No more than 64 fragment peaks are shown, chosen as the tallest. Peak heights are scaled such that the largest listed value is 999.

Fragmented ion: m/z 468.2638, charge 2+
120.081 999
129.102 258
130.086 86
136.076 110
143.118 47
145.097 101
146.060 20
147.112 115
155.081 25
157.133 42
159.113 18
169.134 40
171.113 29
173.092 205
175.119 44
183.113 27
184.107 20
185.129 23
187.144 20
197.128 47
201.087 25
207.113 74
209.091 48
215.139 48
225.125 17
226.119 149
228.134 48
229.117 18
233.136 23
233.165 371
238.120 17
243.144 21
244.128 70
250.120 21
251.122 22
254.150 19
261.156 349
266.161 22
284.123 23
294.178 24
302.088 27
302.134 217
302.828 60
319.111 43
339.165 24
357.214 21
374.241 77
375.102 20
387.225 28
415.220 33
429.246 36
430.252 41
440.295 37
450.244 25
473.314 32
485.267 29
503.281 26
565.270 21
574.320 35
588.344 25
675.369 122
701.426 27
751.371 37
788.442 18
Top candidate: FITAEINK, probability 0.99
Mods: none; Matched intensity: 71%; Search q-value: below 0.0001; Protein: Ferritin (ftnA, B4EVN1); Protein positions: 96-103; Precursor neutral mass: 934.513 Da
Ions assigned: 120.08 = immonium F; 129.10 = y1-H2O; 130.09 = y1-NH3; 145.10 = int(TA-CO); 147.11 = y1; 155.08 = int(TA-H2O); 173.09 = int(TA); 187.14 = int(IT-CO); 197.13 = int(IT-H2O); 201.09 = int(AE); 215.14 = int(IT); 228.13 = int(IN); 233.17 = a2; 243.14 = y4-H2O^2+; 244.13 = y2-NH3; 261.16 = b2; 284.12 = int(TAE-H2O); 302.13 = int(TAE); 357.21 = y3-NH3; 374.24 = y3; 415.22 = int(ITAE); 485.27 = y4-H2O; 503.28 = y4; 574.32 = y5; 675.37 = b6; 788.44 = y7

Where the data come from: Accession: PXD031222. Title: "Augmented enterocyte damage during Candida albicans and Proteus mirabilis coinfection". Species in the dataset: Candida albicans and Proteus mirabilis HI4320. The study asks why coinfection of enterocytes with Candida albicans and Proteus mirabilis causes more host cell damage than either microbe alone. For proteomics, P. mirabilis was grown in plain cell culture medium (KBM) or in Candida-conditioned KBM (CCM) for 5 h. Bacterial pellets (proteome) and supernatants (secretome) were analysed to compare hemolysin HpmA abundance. Enzyme: trypsin. The data come from Q Exactive HF.